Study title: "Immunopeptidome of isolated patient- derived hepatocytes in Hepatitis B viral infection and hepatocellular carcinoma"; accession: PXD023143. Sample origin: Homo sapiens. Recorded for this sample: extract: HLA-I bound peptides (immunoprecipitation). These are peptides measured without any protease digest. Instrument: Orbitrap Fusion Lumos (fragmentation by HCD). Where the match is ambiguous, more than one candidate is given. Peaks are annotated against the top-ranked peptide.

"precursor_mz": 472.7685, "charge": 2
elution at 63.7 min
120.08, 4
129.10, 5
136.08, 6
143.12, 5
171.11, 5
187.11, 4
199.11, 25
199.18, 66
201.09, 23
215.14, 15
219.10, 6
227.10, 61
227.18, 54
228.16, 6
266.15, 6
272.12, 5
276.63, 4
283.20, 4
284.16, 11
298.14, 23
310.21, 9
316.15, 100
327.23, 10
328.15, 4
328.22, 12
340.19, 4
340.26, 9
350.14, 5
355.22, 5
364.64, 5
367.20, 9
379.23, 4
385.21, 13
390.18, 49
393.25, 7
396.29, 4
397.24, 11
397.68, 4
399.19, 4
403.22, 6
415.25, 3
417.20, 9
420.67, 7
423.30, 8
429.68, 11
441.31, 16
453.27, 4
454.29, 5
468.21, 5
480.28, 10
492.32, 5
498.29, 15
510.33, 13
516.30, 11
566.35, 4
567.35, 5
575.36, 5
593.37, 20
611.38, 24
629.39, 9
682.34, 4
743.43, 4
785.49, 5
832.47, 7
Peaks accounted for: 171.11 TP-CO internal | 199.11 TP internal | 199.18 a2+ | 201.09 y2-H2O+ | 215.14 LT internal | 219.10 y2+ | 227.10 PE internal | 227.18 b2+ | 298.14 y3-H2O+ | 310.21 LLT-H2O internal | 316.15 y3+ | 328.15 TPE internal | 328.22 LLT internal | 340.26 b3+ | 399.19 y4-H2O+ | 403.22 LTST internal | 415.25 LLTS internal | 417.20 y4+ | 423.30 b4-H2O+ | 441.31 b4+ | 510.33 b5-H2O+ | 611.38 b6-H2O+ | 629.39 b6+
ID: LLLTSTPEA (confidence 99%)
Modified residues: none | Theoretical neutral mass: 943.5226 Da | Bond coverage: 6 of 8 | Protein's organism: Homo sapiens | Precursor neutral mass: 943.522 Da